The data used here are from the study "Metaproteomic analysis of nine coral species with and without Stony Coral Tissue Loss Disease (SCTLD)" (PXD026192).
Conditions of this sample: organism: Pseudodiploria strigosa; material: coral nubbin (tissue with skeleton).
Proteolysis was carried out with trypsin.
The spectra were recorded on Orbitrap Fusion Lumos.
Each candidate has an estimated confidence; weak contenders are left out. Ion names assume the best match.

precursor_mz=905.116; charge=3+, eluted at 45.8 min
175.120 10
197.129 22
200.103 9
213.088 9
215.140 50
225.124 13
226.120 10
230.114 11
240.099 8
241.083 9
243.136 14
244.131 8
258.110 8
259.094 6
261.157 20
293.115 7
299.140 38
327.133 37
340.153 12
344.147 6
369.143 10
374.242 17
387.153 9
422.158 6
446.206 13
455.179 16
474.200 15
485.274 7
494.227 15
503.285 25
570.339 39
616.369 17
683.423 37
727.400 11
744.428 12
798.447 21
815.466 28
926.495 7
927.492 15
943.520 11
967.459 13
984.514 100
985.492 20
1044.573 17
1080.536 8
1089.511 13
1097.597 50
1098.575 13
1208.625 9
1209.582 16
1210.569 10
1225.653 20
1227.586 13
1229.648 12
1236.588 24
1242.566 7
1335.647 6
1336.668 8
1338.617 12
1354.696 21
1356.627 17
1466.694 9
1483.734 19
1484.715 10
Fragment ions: no assignments
Proposed sequence: no confident match
Observed mass: 2712.326 Da